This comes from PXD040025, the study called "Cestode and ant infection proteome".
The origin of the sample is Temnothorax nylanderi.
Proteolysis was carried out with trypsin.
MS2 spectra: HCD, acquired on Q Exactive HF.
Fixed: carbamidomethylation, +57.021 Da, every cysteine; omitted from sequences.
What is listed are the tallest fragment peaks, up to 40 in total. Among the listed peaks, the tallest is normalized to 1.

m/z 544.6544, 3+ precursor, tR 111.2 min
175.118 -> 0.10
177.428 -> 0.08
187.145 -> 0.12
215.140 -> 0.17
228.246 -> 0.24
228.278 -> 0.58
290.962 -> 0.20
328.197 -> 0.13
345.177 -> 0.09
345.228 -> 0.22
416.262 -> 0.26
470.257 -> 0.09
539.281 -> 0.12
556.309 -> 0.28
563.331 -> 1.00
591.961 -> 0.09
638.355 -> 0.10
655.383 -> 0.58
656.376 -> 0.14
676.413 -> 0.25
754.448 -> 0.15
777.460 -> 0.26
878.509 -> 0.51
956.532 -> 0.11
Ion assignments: {"y1": 175.12, "TL-CO internal": 187.15, "TL internal": 215.14, "b6++": 328.20, "y3": 345.23, "y4": 416.26, "b9-NH3++": 470.26, "b5-NH3": 539.28, "b5": 556.31, "y5": 563.33, "b6-NH3": 638.36, "b6": 655.38, "y6": 676.41, "b7": 754.45, "y7": 777.46, "y8": 878.51, "b9": 956.53}
Interpretation: KDIAQVVTTLFALGR, 0.99
Calculated mass: 1630.9406 Da | Explained intensity: 76% | Bond coverage: 9 of 14 | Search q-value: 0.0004 | Neutral mass: 1630.941 Da | Order not shown by the fragments: K1-Q5, L13-G14